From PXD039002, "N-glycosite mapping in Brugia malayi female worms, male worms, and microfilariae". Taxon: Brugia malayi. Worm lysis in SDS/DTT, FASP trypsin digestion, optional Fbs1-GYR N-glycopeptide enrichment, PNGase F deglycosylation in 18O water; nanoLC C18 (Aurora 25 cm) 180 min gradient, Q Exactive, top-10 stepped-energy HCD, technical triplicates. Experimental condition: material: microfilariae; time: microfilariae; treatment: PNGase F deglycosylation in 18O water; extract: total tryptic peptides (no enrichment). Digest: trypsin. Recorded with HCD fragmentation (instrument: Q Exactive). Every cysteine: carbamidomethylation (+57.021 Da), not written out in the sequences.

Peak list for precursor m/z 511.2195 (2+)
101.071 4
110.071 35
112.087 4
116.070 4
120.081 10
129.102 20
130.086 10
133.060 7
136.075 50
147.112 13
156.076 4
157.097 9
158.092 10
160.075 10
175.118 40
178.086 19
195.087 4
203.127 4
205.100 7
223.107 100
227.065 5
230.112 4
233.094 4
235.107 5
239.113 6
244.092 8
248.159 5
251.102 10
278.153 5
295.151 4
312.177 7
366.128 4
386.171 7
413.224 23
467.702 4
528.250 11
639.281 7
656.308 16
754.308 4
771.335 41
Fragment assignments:
m/z 223.11: a2
m/z 136.08: imm Y
m/z 771.34: y6
m/z 175.12: y1
m/z 110.07: imm H
m/z 413.22: y3
m/z 656.31: y5
m/z 528.25: y4
m/z 251.10: b2
m/z 158.09: y1-17
m/z 244.09: DQ internal
m/z 386.17: y6(2+)
m/z 312.18: y2
m/z 639.28: y5-17
m/z 239.11: TH internal
m/z 112.09: imm R-17
m/z 101.07: imm Q
m/z 366.13: b3
m/z 295.15: y2-17
m/z 233.09: b2-18
m/z 467.70: y7(2+)
m/z 754.31: y6-17
Top hit: SYDQDTHR, 99%
Calculated monoisotopic mass: 1020.4261 Da | Error: -1.6 ppm | From protein: Bm5950, isoform a (Bm5950, A0A0J9XPZ5) | Location: 725-732 | Species: Brugia malayi | Residues the ladder does not order: none